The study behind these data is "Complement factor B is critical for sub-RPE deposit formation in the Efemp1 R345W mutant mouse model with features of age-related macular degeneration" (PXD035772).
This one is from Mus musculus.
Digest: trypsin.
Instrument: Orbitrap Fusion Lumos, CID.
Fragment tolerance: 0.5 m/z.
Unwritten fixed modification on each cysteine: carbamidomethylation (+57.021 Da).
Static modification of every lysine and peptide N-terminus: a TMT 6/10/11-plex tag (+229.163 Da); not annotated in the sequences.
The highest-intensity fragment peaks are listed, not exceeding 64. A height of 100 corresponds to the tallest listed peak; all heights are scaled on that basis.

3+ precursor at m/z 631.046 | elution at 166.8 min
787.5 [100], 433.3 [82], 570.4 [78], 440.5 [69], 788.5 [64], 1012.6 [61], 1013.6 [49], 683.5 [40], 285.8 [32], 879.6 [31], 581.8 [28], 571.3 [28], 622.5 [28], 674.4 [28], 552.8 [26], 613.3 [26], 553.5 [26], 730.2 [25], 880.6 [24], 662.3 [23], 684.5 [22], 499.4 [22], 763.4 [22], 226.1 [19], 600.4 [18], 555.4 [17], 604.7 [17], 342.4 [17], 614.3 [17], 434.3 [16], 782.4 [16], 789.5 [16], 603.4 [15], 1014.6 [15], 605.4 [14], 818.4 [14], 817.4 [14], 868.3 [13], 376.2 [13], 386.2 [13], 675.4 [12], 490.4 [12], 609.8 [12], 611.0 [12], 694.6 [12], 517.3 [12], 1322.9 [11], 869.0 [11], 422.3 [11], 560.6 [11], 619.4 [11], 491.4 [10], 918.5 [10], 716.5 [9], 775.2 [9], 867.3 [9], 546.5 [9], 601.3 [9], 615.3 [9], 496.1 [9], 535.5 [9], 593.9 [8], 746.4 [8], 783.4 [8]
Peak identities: 787.5 is b(5), 433.3 is y(2), 570.4 is y(3), 440.5 is y(6)(2+), 788.5 is b(5) isotope, 1012.6 is b(7), 1013.6 is b(7) isotope, 683.5 is y(4), 285.8 is y(3)(2+), 879.6 is y(6), 571.3 is y(3) isotope, 674.4 is b(4), 552.8 is y(8)(2+), 730.2 is b(11)(2+), 684.5 is y(4) isotope, 555.4 is b(8)(2+), 342.4 is y(4)(2+), 434.3 is y(2) isotope, 782.4 is y(5), 603.4 is b(3), 376.2 is y(1), 675.4 is b(4) isotope, 517.3 is y(12)(3+), 775.2 is y(12)(2+), 546.5 is b(8)-18(2+), 783.4 is y(5) isotope
Proposed peptide: LEMALPQPVLHGK
How sure: 99%
Other candidates: none in contention
Modifications: only the fixed ones
Monoisotopic mass: 1890.1167 Da
Intensity explained: 61%
Protein match: Cyclic nucleotide-gated channel beta-1 (Cngb1, E1AZ71)
Protein positions: 290-302
Neutral mass: 1890.116 Da